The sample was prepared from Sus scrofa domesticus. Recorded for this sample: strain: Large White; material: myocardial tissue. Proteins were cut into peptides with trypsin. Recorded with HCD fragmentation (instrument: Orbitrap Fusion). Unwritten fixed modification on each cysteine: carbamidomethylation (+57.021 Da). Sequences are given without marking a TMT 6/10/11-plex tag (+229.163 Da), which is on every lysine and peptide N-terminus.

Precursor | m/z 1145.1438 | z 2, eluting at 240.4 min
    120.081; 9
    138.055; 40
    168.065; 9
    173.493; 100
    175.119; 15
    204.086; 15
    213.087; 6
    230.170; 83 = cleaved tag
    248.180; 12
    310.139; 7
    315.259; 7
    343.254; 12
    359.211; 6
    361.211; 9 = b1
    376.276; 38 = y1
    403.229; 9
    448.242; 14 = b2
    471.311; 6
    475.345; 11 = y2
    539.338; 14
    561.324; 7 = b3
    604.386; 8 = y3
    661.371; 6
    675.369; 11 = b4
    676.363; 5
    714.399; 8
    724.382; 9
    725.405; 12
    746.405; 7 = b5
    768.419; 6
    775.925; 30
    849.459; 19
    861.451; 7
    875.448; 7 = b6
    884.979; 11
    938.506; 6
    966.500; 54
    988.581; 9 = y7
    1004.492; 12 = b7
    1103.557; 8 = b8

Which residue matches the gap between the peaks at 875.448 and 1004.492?
The interval measures 129.044 and matches glutamate (E), residue mass 129.043.

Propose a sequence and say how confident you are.
MSINAEEVVVGDLVEVK - 0.99

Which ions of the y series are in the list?
y1, y2, y3 and y7.

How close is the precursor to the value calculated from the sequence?
The theoretical m/z is 1145.1424, which gives an error of +1.2 ppm.